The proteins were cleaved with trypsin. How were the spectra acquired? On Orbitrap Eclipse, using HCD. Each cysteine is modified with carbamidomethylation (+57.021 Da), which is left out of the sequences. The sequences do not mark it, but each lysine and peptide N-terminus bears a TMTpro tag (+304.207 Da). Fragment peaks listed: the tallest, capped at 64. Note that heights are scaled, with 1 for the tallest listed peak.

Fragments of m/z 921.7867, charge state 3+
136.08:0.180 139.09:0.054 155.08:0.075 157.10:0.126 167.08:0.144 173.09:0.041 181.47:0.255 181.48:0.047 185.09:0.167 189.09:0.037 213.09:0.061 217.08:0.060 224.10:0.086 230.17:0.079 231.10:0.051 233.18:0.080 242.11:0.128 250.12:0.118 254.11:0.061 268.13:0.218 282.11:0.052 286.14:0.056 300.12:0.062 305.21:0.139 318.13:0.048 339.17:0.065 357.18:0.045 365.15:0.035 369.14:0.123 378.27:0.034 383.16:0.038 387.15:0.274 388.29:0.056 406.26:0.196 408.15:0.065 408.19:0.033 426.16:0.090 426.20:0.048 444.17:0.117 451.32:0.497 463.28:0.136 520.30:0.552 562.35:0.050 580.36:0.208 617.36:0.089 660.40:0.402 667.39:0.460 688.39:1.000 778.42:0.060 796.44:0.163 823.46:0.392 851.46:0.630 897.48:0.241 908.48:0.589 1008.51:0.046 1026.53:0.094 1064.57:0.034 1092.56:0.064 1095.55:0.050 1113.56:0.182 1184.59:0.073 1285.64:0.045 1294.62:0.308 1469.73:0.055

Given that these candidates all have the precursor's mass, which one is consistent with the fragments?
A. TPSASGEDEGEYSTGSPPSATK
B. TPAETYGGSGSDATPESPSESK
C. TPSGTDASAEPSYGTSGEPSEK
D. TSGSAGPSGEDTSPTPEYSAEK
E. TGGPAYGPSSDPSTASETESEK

TGGPAYGPSSDPSTASETESEK, candidate E.

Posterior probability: 99%
Matched peaks:
136.08  immonium Y
155.08  internal GP
157.10  internal PS-CO
167.08  internal PS-H2O
173.09  internal TA
185.09  internal PS
189.09  internal ST
213.09  internal DP
217.08  internal SE
224.10  internal GPS-H2O
231.10  internal ET
242.11  internal GPS
268.13  internal PST-H2O
282.11  internal SDP-H2O
286.14  internal PST
300.12  internal SDP
305.21  cleaved tag
318.13  internal SET
357.18  internal PSTA
378.27  a1
387.15  internal PSSD
406.26  b1
451.32  y1
463.28  b2
520.30  b3
562.35  y2-H2O
580.36  y2
617.36  b4
660.40  a5
667.39  y3
688.39  b5
778.42  y4-H2O
796.44  y4
823.46  a6
851.46  b6
897.48  y5
908.48  b7
1008.51  y6-H2O
1026.53  y6
1064.57  a9
1092.56  b9
1095.55  y7-H2O
1113.56  y7
1184.59  y8
1285.64  y9
1294.62  b11
1469.73  y11